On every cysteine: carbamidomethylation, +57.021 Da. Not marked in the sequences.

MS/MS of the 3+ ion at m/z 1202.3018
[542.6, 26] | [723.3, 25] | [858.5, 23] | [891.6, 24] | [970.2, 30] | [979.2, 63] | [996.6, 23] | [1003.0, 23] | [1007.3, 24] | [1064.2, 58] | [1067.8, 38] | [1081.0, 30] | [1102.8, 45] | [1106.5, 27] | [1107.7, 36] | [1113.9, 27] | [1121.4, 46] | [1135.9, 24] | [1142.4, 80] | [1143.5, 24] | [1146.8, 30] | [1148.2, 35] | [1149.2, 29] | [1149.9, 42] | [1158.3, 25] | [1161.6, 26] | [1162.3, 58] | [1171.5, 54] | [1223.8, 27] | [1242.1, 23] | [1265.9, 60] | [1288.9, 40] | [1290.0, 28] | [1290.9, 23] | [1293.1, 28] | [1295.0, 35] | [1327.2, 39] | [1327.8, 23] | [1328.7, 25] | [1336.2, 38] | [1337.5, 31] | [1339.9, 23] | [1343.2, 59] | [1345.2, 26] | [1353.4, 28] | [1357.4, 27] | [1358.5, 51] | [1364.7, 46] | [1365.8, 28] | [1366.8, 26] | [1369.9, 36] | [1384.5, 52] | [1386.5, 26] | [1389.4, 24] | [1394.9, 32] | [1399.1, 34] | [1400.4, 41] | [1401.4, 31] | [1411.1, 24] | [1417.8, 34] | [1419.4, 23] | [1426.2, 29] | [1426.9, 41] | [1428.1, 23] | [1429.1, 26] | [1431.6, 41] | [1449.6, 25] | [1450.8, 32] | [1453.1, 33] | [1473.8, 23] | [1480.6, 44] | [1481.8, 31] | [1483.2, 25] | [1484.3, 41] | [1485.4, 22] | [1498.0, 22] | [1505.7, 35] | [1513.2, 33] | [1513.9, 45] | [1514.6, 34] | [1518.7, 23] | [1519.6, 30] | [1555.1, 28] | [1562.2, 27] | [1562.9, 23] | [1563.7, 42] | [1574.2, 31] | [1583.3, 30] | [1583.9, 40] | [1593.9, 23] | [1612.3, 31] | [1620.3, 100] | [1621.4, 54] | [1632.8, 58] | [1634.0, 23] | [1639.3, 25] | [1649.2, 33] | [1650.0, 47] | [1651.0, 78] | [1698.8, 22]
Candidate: DLIVEAINKAGYEGKIKIGLDVASSEFYVDGKY (confidence 0.99)
Elemental formula: C165H258N38O52; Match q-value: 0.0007; Source protein: Enolase 1-1 (eno101, P40370); Measured neutral mass: 3603.884 Da; Order not fixed by the main ion series: D1-I3, I7-K9, G11-G14, K15-I18, L20-D21, A23-S24, S25-E26, V29-D30, G31-K32
Labelled peaks:
891.6: y7
996.6: b9
1007.3: b19(2+)
1067.8: b10
1107.7: y9
1121.4: b21(2+)
1142.4: b32(3+)
1265.9: y11
1364.7: y12
1365.8: y12 M+1
1431.6: b27(2+)
1473.8: b14
1483.2: y27(2+)
1513.2: b28(2+)
1518.7: y28(2+)
1583.3: y29(2+)
1620.3: b30(2+)
1632.8: y30(2+)
1650.0: y15

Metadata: Derived from Schizosaccharomyces pombe OY26. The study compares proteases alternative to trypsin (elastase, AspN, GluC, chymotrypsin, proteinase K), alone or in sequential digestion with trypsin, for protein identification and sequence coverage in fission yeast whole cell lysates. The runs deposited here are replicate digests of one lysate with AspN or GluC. The sample: strain: oy26; material: whole cell lysate; extract: in-gel digest with AspN. Digestion was done with Asp-N. Instrument: LTQ Orbitrap Elite (fragmentation by CID). Fragments were measured at unit resolution, so match them within 0.5 m/z.